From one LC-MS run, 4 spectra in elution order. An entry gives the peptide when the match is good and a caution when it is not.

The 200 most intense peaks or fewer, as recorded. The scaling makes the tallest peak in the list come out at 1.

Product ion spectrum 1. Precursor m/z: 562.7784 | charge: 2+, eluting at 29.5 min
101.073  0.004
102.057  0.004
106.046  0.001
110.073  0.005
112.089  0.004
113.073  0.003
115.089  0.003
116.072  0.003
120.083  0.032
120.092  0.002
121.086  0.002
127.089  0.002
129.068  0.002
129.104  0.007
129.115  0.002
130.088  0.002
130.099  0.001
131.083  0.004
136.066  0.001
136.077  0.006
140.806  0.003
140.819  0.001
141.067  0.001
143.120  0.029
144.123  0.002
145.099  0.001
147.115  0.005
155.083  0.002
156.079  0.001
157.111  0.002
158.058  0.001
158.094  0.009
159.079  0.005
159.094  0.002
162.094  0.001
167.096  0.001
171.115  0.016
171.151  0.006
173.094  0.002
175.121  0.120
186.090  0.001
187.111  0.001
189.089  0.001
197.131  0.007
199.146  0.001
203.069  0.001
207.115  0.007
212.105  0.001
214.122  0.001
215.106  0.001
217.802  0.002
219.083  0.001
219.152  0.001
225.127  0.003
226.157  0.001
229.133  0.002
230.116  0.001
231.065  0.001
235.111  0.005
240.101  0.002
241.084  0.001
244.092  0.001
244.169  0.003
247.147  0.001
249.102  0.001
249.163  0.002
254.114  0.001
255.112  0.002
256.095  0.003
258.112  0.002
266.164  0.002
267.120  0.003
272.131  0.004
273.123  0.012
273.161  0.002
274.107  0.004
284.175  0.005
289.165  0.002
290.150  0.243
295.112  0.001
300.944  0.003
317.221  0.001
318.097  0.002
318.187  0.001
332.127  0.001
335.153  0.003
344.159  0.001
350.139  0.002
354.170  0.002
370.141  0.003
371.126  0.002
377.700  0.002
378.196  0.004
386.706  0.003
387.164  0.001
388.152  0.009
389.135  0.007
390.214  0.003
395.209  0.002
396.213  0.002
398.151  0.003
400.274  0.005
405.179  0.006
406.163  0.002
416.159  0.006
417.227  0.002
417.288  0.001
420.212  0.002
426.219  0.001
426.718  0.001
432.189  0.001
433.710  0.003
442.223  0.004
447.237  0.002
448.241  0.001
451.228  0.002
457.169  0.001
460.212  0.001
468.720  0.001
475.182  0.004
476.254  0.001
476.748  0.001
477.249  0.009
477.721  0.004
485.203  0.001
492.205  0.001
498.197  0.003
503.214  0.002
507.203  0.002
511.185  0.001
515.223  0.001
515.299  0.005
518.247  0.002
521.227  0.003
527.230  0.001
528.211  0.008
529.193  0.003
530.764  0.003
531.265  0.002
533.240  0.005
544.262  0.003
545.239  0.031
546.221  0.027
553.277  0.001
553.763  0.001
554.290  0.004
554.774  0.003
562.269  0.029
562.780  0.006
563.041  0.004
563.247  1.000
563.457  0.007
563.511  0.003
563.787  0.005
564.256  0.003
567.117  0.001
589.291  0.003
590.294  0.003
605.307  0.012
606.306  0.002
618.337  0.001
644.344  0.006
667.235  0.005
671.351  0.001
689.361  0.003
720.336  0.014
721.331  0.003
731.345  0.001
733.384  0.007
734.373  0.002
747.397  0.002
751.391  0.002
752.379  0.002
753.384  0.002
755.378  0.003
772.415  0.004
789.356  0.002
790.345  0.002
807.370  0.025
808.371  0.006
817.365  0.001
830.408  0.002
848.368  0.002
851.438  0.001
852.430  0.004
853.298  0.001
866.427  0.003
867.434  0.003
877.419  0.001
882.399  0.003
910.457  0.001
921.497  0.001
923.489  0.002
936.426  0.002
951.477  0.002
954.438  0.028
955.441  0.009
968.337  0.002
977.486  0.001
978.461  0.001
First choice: AVFSDQSTNR
P(correct): 99%
PTMs: none
Formula: C46H73N15O18
Precursor error: +14.6 ppm
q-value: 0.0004
Identified fragments: Q immonium (101.073), R-NH3 immonium (112.089), F immonium (120.083), F immonium isotope (121.086), R immonium (129.115), a2+ (143.120), a2+ isotope (144.123), y1-H2O+ (157.111), y1-NH3+ (158.094), b2+ (171.115), y1+ (175.121), y2+ (289.165), b3+ (318.187), FSD-H2O internal (332.127), FSD internal (350.139), y3+ (390.214), y8-H2O++ (468.720), y4+ (477.249), y8++ (477.721), precursor++ (562.780), y5+ (605.307), y5+ isotope (606.306), y6+ (720.336), y7-H2O+ (789.356), y7-NH3+ (790.345), y7+ (807.370), y7+ isotope (808.371), y8-H2O+ (936.426), y8+ (954.438), y8+ isotope (955.441)

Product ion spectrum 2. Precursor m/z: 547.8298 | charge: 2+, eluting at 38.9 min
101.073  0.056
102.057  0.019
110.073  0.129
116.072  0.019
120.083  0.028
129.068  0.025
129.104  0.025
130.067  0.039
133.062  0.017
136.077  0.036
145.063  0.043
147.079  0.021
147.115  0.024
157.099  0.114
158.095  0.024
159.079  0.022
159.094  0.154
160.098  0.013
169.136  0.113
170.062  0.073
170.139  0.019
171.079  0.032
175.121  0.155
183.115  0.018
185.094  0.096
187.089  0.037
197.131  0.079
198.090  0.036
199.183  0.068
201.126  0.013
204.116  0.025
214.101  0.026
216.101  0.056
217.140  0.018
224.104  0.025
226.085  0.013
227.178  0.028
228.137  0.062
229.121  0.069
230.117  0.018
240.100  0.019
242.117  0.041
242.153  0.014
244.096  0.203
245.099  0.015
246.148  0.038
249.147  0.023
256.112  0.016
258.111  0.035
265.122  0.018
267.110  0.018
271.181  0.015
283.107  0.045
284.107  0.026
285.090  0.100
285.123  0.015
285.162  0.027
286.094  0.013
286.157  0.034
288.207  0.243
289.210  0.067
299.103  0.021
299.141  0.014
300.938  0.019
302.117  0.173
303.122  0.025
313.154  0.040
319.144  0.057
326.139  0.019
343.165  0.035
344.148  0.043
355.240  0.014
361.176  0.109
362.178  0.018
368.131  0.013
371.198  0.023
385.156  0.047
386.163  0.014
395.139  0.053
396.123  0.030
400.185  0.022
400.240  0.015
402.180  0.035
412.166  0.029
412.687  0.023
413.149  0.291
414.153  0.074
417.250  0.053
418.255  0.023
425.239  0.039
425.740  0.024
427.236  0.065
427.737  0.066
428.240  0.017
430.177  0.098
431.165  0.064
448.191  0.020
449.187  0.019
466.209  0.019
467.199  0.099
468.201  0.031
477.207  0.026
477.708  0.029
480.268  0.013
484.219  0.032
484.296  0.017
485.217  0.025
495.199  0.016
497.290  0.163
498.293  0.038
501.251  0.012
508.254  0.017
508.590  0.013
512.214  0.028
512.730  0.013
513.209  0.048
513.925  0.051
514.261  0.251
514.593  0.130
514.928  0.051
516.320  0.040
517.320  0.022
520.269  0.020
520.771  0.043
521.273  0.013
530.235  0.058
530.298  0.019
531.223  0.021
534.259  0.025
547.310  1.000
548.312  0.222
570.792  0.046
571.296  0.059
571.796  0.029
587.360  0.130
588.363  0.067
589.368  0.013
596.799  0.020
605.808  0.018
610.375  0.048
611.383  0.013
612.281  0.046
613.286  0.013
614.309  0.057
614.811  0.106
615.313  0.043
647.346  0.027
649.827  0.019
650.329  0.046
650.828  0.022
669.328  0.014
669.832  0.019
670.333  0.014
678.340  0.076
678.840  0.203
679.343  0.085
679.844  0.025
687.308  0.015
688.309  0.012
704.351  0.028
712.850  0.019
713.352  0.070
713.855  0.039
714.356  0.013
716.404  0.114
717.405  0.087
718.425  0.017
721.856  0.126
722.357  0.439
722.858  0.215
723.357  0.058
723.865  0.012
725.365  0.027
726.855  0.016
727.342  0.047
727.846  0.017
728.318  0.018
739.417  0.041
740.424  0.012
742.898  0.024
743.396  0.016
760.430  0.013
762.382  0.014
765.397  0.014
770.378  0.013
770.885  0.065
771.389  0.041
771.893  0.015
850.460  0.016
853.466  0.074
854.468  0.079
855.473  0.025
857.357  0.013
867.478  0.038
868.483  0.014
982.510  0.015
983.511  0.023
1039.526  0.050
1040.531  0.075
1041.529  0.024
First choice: LLQELPPQR via the M+1 peak
P(correct): 75%
Next best: none of these [25%]
Identified fragments: Q immonium (101.073), E immonium (102.057), y1-NH3+ (158.095), y1+ (175.121), a2+ (199.183), b2+ (227.178), y4++ (249.147), y2-NH3+ (286.157), b3+ (355.240), y3+ (400.240), y7-H2O++ (425.239), y7-H2O++ isotope (425.740), y4-NH3+ (480.268), y4+ (497.290), y4+ isotope (498.293), y5+ (610.375), y5+ isotope (611.383), y6+ (739.417), y6+ isotope (740.424), y7-NH3+ (850.460), y7+ (867.478), y7+ isotope (868.483)

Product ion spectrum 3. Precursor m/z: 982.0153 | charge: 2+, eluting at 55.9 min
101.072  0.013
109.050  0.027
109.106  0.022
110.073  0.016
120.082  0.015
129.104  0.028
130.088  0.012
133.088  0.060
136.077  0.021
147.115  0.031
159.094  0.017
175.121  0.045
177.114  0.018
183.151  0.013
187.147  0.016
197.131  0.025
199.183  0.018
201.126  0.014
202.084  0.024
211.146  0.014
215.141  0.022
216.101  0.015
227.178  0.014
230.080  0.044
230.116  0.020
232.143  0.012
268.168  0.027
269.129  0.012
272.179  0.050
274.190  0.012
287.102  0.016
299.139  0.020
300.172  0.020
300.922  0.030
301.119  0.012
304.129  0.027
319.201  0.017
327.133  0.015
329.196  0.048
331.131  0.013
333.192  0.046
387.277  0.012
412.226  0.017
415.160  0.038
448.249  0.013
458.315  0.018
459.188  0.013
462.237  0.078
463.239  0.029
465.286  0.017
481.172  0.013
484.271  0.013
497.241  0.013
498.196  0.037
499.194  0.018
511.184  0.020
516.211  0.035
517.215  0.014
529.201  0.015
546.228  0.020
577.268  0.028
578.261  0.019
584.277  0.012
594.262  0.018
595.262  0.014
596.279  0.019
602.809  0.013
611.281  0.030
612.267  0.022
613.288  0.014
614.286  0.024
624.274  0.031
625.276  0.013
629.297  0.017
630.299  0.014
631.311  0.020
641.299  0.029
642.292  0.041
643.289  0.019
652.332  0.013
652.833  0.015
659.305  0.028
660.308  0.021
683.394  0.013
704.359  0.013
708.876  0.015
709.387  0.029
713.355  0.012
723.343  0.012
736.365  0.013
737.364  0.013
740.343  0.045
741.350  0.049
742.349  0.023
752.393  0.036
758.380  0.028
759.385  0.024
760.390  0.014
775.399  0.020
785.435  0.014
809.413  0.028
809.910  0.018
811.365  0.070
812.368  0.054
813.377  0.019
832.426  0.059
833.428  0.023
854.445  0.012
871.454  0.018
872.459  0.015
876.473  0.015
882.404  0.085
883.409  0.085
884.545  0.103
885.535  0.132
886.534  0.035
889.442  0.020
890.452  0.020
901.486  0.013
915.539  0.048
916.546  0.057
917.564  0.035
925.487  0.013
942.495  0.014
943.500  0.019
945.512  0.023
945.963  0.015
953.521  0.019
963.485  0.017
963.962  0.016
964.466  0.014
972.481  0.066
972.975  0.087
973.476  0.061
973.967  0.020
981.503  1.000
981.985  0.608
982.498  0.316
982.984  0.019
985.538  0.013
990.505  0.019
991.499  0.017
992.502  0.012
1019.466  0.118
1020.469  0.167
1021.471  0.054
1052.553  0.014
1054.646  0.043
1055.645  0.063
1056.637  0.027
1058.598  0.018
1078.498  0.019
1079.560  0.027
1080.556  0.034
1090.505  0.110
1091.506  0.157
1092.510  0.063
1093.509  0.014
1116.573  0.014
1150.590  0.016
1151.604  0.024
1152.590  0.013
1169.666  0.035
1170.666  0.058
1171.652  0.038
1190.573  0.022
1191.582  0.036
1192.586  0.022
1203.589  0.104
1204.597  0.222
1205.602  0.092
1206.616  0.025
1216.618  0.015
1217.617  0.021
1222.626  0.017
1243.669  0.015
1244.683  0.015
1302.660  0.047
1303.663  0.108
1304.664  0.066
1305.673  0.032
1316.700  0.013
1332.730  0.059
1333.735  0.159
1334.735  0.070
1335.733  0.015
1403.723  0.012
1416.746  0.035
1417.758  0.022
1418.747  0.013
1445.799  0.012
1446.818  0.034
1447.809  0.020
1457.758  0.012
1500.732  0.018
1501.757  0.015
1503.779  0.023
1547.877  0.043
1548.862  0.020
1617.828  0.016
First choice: NDGQTIYDGLPTEVALVR via the M+2 peak
P(correct): 90%
PTMs: none
Formula: C85H137N23O30
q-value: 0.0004
Identified fragments: Q immonium (101.072), Y immonium (136.077), y1+ (175.121), a2+ (202.084), b2+ (230.080), y2+ (274.190), b3+ (287.102), y3+ (387.277), b4+ (415.160), y4+ (458.315), b5-H2O+ (498.196), b5+ (516.211), b5+ isotope (517.215), b6-H2O+ (611.281), b6-NH3+ (612.267), b6+ (629.297), b6+ isotope (630.299), y10+ (1054.646), y10+ isotope (1055.645), y11+ (1169.666), y11+ isotope (1170.666), y12+ (1332.730), y12+ isotope (1333.735), y12+ 2nd isotope (1334.735), y12+ 3rd isotope (1335.733)

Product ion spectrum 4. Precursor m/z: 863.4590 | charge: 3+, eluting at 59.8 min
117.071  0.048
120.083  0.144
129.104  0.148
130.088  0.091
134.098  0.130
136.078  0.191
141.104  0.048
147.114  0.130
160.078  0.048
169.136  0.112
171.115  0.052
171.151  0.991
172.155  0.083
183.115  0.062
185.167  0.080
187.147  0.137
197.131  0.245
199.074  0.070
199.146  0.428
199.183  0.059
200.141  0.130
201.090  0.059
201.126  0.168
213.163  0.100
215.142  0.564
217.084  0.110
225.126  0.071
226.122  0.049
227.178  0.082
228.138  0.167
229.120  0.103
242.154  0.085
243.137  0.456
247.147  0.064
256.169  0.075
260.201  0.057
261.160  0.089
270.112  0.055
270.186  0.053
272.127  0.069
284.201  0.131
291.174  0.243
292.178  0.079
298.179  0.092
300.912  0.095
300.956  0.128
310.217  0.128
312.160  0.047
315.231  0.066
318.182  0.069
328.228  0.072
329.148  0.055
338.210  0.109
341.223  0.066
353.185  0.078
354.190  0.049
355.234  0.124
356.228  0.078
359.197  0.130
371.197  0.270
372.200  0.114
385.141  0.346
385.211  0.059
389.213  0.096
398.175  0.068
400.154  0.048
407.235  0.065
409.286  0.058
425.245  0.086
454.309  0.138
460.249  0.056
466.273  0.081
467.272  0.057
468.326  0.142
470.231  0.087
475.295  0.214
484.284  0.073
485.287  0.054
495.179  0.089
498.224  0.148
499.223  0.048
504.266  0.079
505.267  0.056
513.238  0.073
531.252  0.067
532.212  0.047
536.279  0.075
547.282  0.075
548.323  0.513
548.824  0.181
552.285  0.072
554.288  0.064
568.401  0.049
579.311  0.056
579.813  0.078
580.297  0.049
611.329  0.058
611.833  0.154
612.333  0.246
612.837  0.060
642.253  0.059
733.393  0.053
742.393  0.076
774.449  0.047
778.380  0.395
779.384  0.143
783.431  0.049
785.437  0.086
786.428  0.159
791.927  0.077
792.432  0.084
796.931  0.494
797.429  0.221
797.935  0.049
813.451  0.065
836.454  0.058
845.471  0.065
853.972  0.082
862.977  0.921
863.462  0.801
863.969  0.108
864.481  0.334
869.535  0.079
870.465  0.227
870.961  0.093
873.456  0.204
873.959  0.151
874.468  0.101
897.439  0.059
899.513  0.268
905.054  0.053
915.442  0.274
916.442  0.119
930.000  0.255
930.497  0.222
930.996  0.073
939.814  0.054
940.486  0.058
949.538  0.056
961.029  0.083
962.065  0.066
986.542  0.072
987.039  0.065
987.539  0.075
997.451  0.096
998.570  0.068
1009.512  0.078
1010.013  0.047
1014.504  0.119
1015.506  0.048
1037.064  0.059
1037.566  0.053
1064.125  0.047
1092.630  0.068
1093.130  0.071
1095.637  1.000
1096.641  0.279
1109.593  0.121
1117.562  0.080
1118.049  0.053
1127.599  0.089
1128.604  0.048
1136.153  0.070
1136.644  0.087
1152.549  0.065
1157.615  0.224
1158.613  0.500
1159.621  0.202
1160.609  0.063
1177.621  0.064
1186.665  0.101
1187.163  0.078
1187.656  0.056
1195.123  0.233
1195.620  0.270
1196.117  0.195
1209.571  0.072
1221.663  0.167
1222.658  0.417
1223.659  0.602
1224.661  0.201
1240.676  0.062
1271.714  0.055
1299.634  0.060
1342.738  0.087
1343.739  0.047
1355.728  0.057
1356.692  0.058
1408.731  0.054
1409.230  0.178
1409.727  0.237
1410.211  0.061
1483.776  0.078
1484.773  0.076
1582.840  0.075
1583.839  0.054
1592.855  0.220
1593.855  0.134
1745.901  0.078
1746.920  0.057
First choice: VVGDGSTIIYVQDLLVHPEYQNK via the M+1 peak
P(correct): 99%
PTMs: none
Formula: C117H183N29O37
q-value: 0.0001
Identified fragments: y1-H2O+ (129.104), y1-NH3+ (130.088), Y immonium (136.078), y1+ (147.114), a2+ (171.151), a2+ isotope (172.155), b2+ (199.146), b3+ (256.169), y2+ (261.160), VGD internal (272.127), TII-H2O internal (310.217), TII internal (328.228), VGDG internal (329.148), b4-H2O+ (353.185), GSTI internal (359.197), b4+ (371.197), b4+ isotope (372.200), y4+ (552.285), y10-NH3++ (612.333), y10-NH3++ isotope (612.837), y12++ (742.393), y6+ (778.380), y6+ isotope (779.384), y13++ (791.927), y13++ isotope (792.432), y14++ (873.456), y14++ isotope (873.959), y14++ 2nd isotope (874.468), y7-H2O+ (897.439), y7+ (915.442), y7+ isotope (916.442), y15++ (930.000), y15++ isotope (930.497), y15++ 2nd isotope (930.996), y16++ (986.542), y16++ isotope (987.039), y16++ 2nd isotope (987.539), y8+ (1014.504), y8+ isotope (1015.506), y17++ (1037.064), y17++ isotope (1037.566), y9-H2O+ (1109.593), y9+ (1127.599), y9+ isotope (1128.604), y21++ (1195.123), y21++ isotope (1195.620), y21++ 2nd isotope (1196.117), y10-NH3+ (1223.659), y10-NH3+ isotope (1224.661), y10+ (1240.676), y12+ (1483.776), y12+ isotope (1484.773), y13+ (1582.840), y13+ isotope (1583.839), y14+ (1745.901)

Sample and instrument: Sample conditions: material: bacterial cells; medium: meat simulation medium; time: exponential growth phase. The proteins were cleaved with trypsin. Spectra were recorded on Q Exactive HF-X using HCD fragmentation.